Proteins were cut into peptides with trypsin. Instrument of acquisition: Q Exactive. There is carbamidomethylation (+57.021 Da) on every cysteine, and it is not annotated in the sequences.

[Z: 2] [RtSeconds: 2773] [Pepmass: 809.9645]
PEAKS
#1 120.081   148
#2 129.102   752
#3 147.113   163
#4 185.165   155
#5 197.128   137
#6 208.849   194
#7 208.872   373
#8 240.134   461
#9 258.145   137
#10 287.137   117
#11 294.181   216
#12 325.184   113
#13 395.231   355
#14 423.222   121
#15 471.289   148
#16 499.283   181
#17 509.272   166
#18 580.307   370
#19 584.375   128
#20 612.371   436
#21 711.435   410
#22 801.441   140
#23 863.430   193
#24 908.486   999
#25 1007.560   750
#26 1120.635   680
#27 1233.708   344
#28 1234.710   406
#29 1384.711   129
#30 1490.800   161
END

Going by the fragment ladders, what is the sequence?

The precursor is at m/z 809.9645, its charge is 2+, and its neutral mass is 1617.914 Da.

We read the y series from the C-terminus, starting from water plus a proton (19.018):
y1 147.113: +128.095 = K
y2 294.181: +147.068 = F
y3 395.231: +101.050 = T
y4 509.272: +114.041 = N
y5 580.307: +71.035 = A
y 908.486: +328.179 = a gap of unknown composition
y 1007.560: +99.074 = V
y 1120.635: +113.075 = L/I
y 1233.708: +113.073 = L/I
y 1490.800: +257.092 = maybe C(+57.02) + P, or E + Q; order not shown
The last y ion falls 128.12 short of MH+, which corresponds to K

b fragments, read from the N-terminus, starting with one proton (1.007):
b2 258.145: +257.138 = maybe E + K, or R + T; order not shown
b4 499.283: +241.138 = maybe L/I + Q; order not shown
b5 612.371: +113.088 = L/I
b6 711.435: +99.064 = V

Given the precursor mass, the b ion at 258.145 and the y ion at 1490.800 break bonds that are 129.02 apart: E
Given the precursor mass, the b ion at 258.145 and the y ion at 1233.708 break bonds that are 128.08 apart: Q

The steps fix KEQLLV[gap 328.179]ANTFK, where a mass stands for residues that they leave open. Mass does not tell L from I, so L stands for either.

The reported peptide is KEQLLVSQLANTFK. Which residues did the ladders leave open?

The gap of 328.179 is SQL, calculated 328.175.
Whole peptide: calculated 1617.909 Da, measured 1617.914.

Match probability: 99%
Fragment annotation: 147.113 = y1; 294.181 = y2; 395.231 = y3; 509.272 = y4; 580.307 = y5; 908.486 = y8; 1007.560 = y9; 1120.635 = y10; 1233.708 = y11; 1490.800 = y13; 258.145 = b2; 499.283 = b4; 612.371 = b5; 711.435 = b6; 129.102 = y1-H2O; 240.134 = b2-H2O; 471.289 = a4; 584.375 = a5; 801.441 = p-NH3++; 287.137 = internal-ANT; 120.081 = immonium F; 1234.710 = y11 M+1